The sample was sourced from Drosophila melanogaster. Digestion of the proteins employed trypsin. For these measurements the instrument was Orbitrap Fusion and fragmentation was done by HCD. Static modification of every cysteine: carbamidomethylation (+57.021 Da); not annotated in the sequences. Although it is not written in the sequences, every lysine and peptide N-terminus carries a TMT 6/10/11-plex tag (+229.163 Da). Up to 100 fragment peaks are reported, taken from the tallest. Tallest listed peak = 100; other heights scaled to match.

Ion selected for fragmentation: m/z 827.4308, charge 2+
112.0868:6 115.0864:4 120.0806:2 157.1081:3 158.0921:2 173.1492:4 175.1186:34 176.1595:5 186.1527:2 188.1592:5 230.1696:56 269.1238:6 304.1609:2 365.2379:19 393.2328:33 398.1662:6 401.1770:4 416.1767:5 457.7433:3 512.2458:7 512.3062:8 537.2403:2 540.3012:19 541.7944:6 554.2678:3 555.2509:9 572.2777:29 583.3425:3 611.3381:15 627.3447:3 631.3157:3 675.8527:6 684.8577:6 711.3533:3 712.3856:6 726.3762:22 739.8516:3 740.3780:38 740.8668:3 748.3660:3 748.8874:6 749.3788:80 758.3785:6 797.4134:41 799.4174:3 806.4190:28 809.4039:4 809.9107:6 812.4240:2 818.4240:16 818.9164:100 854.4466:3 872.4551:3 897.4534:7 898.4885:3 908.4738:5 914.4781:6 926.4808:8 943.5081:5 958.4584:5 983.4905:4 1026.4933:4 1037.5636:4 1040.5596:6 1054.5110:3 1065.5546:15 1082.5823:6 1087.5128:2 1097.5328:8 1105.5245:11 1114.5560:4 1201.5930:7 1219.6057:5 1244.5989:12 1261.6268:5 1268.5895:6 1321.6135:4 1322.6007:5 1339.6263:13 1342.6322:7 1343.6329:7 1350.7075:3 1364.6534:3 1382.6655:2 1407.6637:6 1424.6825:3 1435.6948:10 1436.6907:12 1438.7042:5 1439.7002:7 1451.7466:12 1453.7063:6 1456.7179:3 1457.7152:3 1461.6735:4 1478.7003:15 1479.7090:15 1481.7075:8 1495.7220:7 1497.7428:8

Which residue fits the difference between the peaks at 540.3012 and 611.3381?
Observed difference: 71.0369. Matching residue: alanine (A). Residue mass: 71.0371.

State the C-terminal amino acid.
That is arginine (R).

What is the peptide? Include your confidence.
YFAESVRPGNER
Reliability: very high
Lower-ranked matches: none in contention

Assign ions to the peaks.
175.1186 = y1, 304.1609 = y2, 572.2777 = y5, 914.4781 = y8, 457.7433 = y8(2+), 1114.5560 = y10, 1261.6268 = y11, 631.3157 = y11(2+), 393.2328 = b1, 540.3012 = b2, 611.3381 = b3, 740.3780 = b4, 926.4808 = b6, 1082.5823 = b7, 541.7944 = b7(2+), 1350.7075 = b10, 675.8527 = b10(2+), 157.1081 = y1-H2O, 158.0921 = y1-NH3, 401.1770 = y3-NH3, 554.2678 = y5-H2O, 555.2509 = y5-NH3, 711.3533 = y6-NH3, 897.4534 = y8-NH3, 1026.4933 = y9-NH3, 1097.5328 = y10-NH3, 1244.5989 = y11-NH3, 809.4039 = b5-H2O, 908.4738 = b6-H2O, 1065.5546 = b7-NH3, 365.2379 = a1, 512.3062 = a2, 583.3425 = a3, 712.3856 = a4, 898.4885 = a6, 818.4240 = precursor-H2O(2+), 818.9164 = precursor-NH3(2+), 269.1238 = internal-PGN, 398.1662 = internal-PGNE, 112.0868 = imm. R-NH3, 120.0806 = imm. F, 230.1696 = cleaved tag

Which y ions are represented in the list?
y1, y2, y5, y8, y10 and y11.

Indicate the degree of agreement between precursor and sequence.
By calculation the m/z is 827.4310, which means an error of -0.2 ppm.